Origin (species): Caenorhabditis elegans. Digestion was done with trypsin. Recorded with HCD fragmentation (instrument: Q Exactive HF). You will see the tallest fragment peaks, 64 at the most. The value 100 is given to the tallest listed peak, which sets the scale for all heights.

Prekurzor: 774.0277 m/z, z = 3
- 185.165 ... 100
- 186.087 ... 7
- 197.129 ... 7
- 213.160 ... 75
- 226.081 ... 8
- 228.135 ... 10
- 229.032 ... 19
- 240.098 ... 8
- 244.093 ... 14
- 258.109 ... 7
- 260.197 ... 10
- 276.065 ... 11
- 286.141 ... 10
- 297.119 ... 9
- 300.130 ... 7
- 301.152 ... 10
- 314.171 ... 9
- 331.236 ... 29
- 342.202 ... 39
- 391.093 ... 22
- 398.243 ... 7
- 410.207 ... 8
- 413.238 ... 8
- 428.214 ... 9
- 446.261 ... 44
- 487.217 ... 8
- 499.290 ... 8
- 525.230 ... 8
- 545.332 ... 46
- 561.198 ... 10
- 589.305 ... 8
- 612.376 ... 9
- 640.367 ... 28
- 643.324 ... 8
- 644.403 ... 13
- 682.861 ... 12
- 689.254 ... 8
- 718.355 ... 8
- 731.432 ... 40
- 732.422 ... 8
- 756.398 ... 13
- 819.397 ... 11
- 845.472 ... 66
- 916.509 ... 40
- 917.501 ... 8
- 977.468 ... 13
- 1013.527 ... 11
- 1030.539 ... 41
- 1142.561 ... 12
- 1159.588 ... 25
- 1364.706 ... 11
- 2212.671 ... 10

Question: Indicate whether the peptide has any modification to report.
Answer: Yes (carbamidomethylation on C9).

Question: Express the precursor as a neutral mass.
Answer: 2319.061 Da, from (m/z − 1.00728) × 3.

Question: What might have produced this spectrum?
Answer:
* VLEAGGLDC[+57.0215]DMENANSVVDALK: 99%

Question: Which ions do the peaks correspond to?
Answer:
a2 185.165
int(NA) 186.087
b2 213.160
int(EN-H2O) 226.081
int(GGL) 228.135
int(EAG-H2O) 240.098
int(EN) 244.093
int(EAG) 258.109
y2 260.197
int(DC[+57.0215]) 276.065
int(GLD) 286.141
int(NAN) 300.130
int(NSV) 301.152
int(LEA) 314.171
y3 331.236
b3 342.202
int(DC[+57.0215]D) 391.093
b4 413.238
y4 446.261
y5 545.332
a7 612.376
b7 640.367
y6 644.403
y7 731.432
y8 845.472
y9 916.509
y10-NH3 1013.527
y10 1030.539
y11-NH3 1142.561
y11 1159.588

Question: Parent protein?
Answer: Large ribosomal subunit protein P2 (rplp-2.1, O01504), residues 26 to 47.

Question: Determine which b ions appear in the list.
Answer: b2, b3, b4 and b7.

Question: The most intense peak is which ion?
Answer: m/z 185.165 = a2; the first 2 residues (VL), charge 1+, minus CO.